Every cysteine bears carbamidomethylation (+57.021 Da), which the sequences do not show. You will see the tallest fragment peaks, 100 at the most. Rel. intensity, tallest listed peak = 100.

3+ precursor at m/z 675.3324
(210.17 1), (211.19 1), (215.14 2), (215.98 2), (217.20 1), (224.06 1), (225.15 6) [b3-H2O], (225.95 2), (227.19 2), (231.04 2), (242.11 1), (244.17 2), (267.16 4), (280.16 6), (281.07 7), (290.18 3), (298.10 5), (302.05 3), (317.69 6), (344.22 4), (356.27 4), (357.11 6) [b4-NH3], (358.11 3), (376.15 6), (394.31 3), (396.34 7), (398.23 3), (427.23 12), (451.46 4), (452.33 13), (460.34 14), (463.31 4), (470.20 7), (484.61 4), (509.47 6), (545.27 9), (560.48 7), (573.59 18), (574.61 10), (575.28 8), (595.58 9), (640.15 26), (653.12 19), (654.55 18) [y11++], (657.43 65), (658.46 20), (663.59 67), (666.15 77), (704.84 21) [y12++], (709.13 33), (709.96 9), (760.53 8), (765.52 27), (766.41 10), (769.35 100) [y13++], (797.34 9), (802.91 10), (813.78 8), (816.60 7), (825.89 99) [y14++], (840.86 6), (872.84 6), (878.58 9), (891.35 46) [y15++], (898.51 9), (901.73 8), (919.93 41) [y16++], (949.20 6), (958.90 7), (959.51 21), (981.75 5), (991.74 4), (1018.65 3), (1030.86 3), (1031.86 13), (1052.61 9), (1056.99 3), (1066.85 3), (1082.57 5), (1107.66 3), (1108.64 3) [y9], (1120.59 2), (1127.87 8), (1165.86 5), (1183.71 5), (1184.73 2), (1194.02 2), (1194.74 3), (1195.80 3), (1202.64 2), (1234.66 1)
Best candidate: ANGMIETAQSEINSQK(+8)ER(+10) 90%
Modified residues: a heavy SILAC label on K16 and a heavy SILAC label on R18
Elemental formula: C68[13C]12H136N20[15N]6O32S
Precursor mass error: -0.3 ppm
Cleavages seen: 7 of 17
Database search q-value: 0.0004
Observed mass: 2022.975 Da
Stretches of unproven order: A1-N2, A8-Q9, S10-R18

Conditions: Species: Staphylococcus aureus subsp. aureus str. Newman. Experimental condition: strain: Newman; material: cells; medium: chemically defined medium without methionine; treatment: methionine addition after methionine deprivation; dose: 10 mM methionine. Digestion was done with trypsin. Low-resolution MS/MS; allow 0.5 m/z on fragment masses.